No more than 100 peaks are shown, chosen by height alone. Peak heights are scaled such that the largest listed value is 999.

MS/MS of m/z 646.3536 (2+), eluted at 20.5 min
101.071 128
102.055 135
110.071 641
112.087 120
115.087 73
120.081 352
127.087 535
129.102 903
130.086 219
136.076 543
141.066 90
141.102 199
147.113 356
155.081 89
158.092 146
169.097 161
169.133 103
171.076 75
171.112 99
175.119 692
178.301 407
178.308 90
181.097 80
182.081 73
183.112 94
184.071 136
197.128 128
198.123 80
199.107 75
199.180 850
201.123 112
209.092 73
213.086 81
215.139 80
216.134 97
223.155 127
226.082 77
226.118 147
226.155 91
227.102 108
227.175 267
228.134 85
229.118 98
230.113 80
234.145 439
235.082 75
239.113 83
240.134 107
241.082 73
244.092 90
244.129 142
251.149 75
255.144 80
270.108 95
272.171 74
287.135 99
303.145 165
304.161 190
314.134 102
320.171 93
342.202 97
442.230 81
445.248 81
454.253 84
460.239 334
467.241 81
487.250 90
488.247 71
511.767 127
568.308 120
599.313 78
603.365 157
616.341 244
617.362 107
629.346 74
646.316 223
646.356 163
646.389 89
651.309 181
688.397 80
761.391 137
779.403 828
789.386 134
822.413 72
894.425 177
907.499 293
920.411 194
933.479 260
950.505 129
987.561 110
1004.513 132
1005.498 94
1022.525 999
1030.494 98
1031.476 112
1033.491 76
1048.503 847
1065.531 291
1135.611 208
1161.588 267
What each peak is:
147.113 → y1 +K
234.145 → y2 +S
460.239 → y4 +PE
616.341 → y5 +R
779.403 → y6 +Y
907.499 → y7 +K
454.253 → y7++
1022.525 → y8 +D
511.767 → y8++
1135.611 → y9 +L
568.308 → y9++
130.086 → y1-NH3
216.134 → y2-H2O
442.230 → y4-H2O
599.313 → y5-NH3
761.391 → y6-H2O
445.248 → y7-H2O++
1004.513 → y8-H2O
1005.498 → y8-NH3
129.102 → a1
646.356 → parent++
314.134 → internal PES
102.055 → immonium E
112.087 → immonium R-NH3
136.076 → immonium Y
Leading candidate: [Carbamyl]-LLDKYRPESK
Reliability: 85%
PTMs: carbamylation on the N-terminus | Molecular formula: C57H94N16O18 | Theoretical neutral mass: 1290.6932 Da | Organism: Scylla paramamosain | Measured neutral mass: 1290.693 Da | Order not fixed by the main ion series: P7-E8

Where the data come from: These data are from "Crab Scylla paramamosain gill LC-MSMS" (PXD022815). In terms of species, the sample is from Scylla paramamosain. Proteolysis: trypsin. Instrument: Orbitrap Fusion Lumos, HCD.